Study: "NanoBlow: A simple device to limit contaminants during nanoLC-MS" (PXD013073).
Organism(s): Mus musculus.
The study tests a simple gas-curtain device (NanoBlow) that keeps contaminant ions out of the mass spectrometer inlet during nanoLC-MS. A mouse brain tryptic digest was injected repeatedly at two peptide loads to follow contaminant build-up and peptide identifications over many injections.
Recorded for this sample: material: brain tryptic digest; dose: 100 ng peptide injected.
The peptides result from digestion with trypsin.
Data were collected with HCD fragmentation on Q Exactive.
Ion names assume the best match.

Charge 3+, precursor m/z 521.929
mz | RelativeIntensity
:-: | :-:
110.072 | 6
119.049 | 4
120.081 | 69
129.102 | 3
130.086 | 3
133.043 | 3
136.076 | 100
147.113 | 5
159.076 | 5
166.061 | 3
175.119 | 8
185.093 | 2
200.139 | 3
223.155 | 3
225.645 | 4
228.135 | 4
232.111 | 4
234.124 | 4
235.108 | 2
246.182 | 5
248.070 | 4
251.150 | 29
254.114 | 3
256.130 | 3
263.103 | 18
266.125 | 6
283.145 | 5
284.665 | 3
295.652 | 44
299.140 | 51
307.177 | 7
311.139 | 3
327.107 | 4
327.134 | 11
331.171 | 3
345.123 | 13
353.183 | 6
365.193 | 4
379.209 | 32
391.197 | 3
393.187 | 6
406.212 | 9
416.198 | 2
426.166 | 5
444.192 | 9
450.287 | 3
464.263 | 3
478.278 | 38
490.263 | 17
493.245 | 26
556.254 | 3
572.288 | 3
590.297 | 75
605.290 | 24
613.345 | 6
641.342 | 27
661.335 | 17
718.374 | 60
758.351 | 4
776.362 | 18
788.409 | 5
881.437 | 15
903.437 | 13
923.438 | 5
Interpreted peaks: 147.11 -> y1; 246.18 -> y2; 406.21 -> y3; 493.25 -> y4; 590.30 -> y5; 295.65 -> y5²⁺; 661.34 -> y6; 331.17 -> y6²⁺; 776.36 -> y7; 923.44 -> y8; 251.15 -> b2; 379.21 -> b3; 478.28 -> b4; 641.34 -> b5; 788.41 -> b6; 903.44 -> b7; 129.10 -> y1-H2O; 130.09 -> y1-NH3; 572.29 -> y5-H2O; 758.35 -> y7-H2O; 223.16 -> a2; 613.35 -> a5; 185.09 -> internal PS; 200.14 -> internal QV-CO; 228.14 -> internal QV; 235.11 -> internal FD-CO; 248.07 -> internal SC(+57.02); 256.13 -> internal APS; 263.10 -> internal FD; 266.13 -> internal HQ; 283.15 -> internal YF-CO; 311.14 -> internal YF; 345.12 -> internal PSC(+57.02); 365.19 -> internal HQV; 391.20 -> internal QVY; 426.17 -> internal YFD; 444.19 -> internal PSC(+57.02)V; 110.07 -> immonium H; 120.08 -> immonium F; 133.04 -> immonium C(cam); 136.08 -> immonium Y
Top candidate: LHQVYFDAPSC(+57.02)VK, very strong, 99%
Monoisotopic mass: 1562.7551 Da
Backbone bonds with an ion: 11 of 12
From protein: Synaptophysin (Syp, Q62277)
Precursor neutral mass: 1562.765 Da
Order taken from the database: L1-H2